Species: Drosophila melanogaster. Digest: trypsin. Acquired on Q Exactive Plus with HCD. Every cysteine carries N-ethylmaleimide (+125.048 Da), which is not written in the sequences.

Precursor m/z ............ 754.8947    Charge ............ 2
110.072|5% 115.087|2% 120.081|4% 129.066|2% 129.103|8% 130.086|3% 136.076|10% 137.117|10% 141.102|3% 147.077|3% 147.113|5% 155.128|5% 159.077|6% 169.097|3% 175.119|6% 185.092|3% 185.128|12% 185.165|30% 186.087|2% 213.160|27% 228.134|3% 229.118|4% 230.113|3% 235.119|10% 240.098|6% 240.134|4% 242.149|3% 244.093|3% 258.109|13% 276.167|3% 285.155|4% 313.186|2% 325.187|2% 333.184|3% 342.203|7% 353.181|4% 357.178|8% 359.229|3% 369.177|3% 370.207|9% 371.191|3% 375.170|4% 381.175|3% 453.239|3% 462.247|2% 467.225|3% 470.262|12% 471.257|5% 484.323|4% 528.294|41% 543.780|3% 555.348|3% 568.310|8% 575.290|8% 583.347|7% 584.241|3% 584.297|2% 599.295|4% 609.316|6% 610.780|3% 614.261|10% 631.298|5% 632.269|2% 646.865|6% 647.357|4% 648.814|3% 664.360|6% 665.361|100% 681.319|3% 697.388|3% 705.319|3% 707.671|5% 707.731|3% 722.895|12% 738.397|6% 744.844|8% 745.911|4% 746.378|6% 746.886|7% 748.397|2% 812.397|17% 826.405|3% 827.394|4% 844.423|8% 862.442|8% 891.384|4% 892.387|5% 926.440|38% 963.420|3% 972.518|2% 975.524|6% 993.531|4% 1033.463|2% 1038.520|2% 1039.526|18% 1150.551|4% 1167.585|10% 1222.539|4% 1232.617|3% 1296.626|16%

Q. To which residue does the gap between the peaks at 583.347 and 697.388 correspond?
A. The gap amounts to 114.041; the matching residue is asparagine (N) at residue mass 114.043.

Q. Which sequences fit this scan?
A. IVEQLNM[Oxidation]PPTGQR[Label:13C(6)15N(4)] 99%

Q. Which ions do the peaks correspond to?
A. 159.077 int. TG | 185.128 y1 | 185.165 a2 | 186.087 int. GQ | 213.160 b2 | 228.134 int. LN | 229.118 int. VE | 230.113 int. EQ-CO | 240.098 int. EQ-H2O | 242.149 int. QL | 258.109 int. EQ | 313.186 y2 | 333.184 y6^2 | 342.203 b3 | 353.181 y3-NH3 | 357.178 int. VEQ | 370.207 y3 | 371.191 int. EQL | 375.170 int. LNM[Oxidation] | 453.239 b4-NH3 | 470.262 b4 | 471.257 y4 | 555.348 a5 | 568.310 y5 | 575.290 y10-H2O^2 | 583.347 b5 | 584.297 y10^2 | 647.357 y6-H2O | 648.814 y11^2 | 665.361 y6 | 697.388 b6 | 722.895 precursor-CH4SO^2 | 746.378 precursor-NH3^2 | 746.886 precursor-NH3^2 iso1 | 748.397 y7-CH4SO | 812.397 y7 | 827.394 b7-NH3 | 844.423 b7 | 862.442 y8-CH4SO | 926.440 y8 | 975.524 y9-CH4SO | 1039.526 y9 | 1150.551 y10-NH3 | 1167.585 y10 | 1296.626 y11

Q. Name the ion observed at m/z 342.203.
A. m/z: 342.203 | Ion: b3 | Description: the first 3 residues (IVE), charge 1+

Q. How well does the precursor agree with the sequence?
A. Calc. m/z 754.8919, error +3.7 ppm.